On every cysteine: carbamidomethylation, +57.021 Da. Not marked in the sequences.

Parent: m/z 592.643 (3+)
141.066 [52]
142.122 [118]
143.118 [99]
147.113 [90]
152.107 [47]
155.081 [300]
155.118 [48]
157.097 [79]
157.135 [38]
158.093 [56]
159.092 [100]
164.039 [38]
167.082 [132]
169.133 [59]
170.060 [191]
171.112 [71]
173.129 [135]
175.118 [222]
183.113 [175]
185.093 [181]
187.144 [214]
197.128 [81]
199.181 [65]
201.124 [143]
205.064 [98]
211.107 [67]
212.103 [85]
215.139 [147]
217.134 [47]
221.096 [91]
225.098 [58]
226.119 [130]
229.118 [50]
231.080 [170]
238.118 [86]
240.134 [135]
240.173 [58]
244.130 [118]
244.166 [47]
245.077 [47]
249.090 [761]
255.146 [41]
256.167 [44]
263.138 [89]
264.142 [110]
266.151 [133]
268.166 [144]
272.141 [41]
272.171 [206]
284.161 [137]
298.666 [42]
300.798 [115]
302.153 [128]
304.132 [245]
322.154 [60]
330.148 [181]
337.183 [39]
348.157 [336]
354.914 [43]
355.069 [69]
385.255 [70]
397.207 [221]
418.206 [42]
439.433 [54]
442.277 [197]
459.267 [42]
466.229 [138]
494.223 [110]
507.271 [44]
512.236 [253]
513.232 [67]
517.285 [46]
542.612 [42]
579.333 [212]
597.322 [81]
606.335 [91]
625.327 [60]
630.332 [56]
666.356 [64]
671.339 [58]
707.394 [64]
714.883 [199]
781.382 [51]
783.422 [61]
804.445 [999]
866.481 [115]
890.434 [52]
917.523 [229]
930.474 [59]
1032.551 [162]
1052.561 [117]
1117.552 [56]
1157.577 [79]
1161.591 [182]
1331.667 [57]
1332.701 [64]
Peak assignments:
175.118: y1 +R
272.171: y2 +P
385.255: y3 +L
442.277: y4 +G
579.333: y5 +H
707.394: y6 +Q
804.445: y7 +P
917.523: y8 +L
459.267: y8(2+)
1032.551: y9 +D
1161.591: y10 +E
666.356: y12(2+) +GL
714.883: y13(2+) +P
249.090: b2 +M[Oxidation]T
348.157: b3 +V
158.093: y1-NH3
255.146: y2-NH3
185.093: b2-CH4SO
231.080: b2-H2O
284.161: b3-CH4SO
330.148: b3-H2O
221.096: a2
268.166: internal PGL
397.207: internal PGLE
512.236: internal PGLED
630.332: internal PQHGLP
Best candidate: M[Oxidation]TVPGLEDLPQHGLPR
ID confidence: 0.99
Molecular formula: C77H126N22O24S
Theoretical neutral mass: 1774.9036 Da
Share of listed intensity explained: 47%
Backbone bonds with an ion: 13 of 15
From protein: Fatty acid synthase (Fasn, P12785)
Taxon: Rattus norvegicus
Neutral mass: 1774.907 Da

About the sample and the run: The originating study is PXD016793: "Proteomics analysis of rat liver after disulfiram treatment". Sample organism: Rattus norvegicus. Recorded for this sample: strain: Sprague-Dawley; material: liver; treatment: disulfiram; dose: 100 mg/kg body weight; medium: standard diet; time: 12 weeks. Peptides were produced with trypsin as the protease. Instrument: Q Exactive (fragmentation by HCD).